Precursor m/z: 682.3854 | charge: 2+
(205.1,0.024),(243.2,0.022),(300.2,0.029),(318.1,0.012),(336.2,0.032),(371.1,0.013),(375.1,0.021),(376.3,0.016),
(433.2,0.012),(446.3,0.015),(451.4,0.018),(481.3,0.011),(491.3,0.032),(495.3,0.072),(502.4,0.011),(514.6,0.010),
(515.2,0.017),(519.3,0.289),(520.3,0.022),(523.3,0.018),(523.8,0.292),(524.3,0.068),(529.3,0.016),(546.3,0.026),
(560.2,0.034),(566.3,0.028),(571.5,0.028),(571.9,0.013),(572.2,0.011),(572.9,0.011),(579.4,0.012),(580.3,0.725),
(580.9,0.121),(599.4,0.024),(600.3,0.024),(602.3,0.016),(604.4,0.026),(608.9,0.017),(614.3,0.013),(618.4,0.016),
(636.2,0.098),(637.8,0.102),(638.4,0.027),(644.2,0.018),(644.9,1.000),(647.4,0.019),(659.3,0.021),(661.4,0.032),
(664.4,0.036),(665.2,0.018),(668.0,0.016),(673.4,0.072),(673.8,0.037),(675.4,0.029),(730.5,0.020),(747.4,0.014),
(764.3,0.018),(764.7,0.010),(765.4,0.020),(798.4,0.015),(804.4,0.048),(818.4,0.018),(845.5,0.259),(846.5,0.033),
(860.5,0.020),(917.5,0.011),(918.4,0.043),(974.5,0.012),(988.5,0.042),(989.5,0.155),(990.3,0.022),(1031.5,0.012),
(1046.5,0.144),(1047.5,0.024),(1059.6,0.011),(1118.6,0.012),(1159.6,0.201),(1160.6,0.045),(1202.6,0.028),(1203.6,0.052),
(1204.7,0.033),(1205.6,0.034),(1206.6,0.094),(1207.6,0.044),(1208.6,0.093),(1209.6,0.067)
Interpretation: (tmtpro)-AGLLADWSAR
Confidence: very likely
Mods: a TMTpro tag on the N-terminus
Elemental formula: C55[13C]7H99N15[15N]2O17
Theoretical neutral mass: 1362.7580 Da
Precursor mass error: -1.3 ppm
Share of listed intensity explained: 14%
Backbone bonds with an ion: 4 of 9
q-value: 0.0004
Source protein: TldD family protein, Actinobacterial subgroup (KY5_1721, A0A291Q4W2)
Organism: Streptomyces formicae
Observed mass: 1362.756 Da
Order taken from the database: G2-L3, A5-D6, W7-R10
Explained peaks: y4 = 519.3, y4 isotope = 520.3, b3 = 546.3, b4 = 659.3, prec-H2O++ = 673.4, b6 = 845.5, b6 isotope = 846.5, y9 = 988.5

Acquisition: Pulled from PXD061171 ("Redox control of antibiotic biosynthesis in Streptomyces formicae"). Biological source: Streptomyces formicae. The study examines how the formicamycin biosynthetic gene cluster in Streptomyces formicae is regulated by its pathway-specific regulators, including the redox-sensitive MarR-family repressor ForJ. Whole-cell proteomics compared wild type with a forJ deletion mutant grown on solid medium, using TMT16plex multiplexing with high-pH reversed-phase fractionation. Conditions of this sample: material: whole-cell biomass; medium: SFM agar; time: 5 days growth. Digestion enzyme: trypsin. Fragmentation: CID; instrument: Orbitrap Eclipse. Low-resolution MS/MS; allow 0.5 m/z on fragment masses.